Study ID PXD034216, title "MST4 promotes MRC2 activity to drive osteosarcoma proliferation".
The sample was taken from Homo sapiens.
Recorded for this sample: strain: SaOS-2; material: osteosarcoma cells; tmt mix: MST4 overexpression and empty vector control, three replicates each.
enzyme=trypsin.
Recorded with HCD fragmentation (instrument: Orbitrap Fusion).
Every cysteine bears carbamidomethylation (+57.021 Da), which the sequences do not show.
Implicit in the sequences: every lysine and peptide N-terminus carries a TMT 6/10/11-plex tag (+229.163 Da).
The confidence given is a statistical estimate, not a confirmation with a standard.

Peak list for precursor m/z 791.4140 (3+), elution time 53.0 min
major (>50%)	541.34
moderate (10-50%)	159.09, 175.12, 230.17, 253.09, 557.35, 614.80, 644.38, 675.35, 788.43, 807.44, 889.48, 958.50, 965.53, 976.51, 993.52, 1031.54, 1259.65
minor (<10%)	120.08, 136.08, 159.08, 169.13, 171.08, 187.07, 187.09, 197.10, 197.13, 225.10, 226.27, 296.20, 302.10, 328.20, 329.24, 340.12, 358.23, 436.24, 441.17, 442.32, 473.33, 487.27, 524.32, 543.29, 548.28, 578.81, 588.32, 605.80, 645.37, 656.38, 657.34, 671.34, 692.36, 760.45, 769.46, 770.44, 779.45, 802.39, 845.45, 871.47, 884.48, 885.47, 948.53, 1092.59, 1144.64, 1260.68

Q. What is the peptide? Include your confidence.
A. QETSLTSHDLFDIDPVVAR (high)

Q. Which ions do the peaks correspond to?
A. 175.12: y1; 541.34: y5; 656.38: y6; 769.46: y7; 884.48: y8; 1031.54: y9; 1144.64: y10; 1259.65: y11; 358.23: b1; 487.27: b2; 588.32: b3; 675.35: b4; 788.43: b5; 889.48: b6; 976.51: b7; 614.80: b9^2; 671.34: b10^2; 802.39: b12^2; 328.20: y3-NH3; 524.32: y5-NH3; 657.34: b4-H2O; 871.47: b6-H2O; 958.50: b7-H2O; 548.28: b8-H2O^2; 605.80: b9-H2O^2; 169.13: internal PV-CO; 197.10: internal SH-CO; 197.13: internal PV; 225.10: internal SH; 253.09: internal HD; 296.20: internal PVV; 340.12: internal SHD; 441.17: internal TSHD; 120.08: imm. F; 230.17: cleaved tag

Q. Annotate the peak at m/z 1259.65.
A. It is y11 at m/z 1259.65: the last 11 residues (DLFDIDPVVAR), charge 1+.

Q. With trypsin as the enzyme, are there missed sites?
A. No missed sites.

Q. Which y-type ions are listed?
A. y1, y5, y6, y7, y8, y9, y10 and y11.

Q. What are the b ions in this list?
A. b1, b2, b3, b4, b5, b6, b7, b9, b10 and b12.